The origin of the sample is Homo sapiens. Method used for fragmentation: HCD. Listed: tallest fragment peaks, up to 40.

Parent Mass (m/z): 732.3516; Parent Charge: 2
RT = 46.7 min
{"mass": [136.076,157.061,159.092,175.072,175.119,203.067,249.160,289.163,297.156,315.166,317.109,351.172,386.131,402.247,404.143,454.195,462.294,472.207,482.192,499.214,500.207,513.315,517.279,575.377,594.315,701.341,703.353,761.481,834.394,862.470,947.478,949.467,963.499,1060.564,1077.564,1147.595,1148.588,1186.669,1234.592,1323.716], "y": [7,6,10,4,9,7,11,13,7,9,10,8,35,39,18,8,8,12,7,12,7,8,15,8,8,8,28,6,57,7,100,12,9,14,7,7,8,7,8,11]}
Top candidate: SDNSIIMWDIGGR (99%)
Explained intensity: 69%; Cleavages seen: 10 of 12; Protein: WD repeat and FYVE domain-containing protein 1 (WDFY1, Q8IWB7); Taxon: Homo sapiens; Order not shown by the fragments: S1-D2
Peaks accounted for: W immonium = 159.092, a2 = 175.072, y1 = 175.119, b2 = 203.067, y3 = 289.163, NSI-18 internal = 297.156, NSI internal = 315.166, b3 = 317.109, b4-18 = 386.131, y4 = 402.247, b4 = 404.143, b5-18 = 499.214, y5 = 517.279, y6 = 703.353, y7 = 834.394, y8 = 947.478, y9 = 1060.564, y10 = 1147.595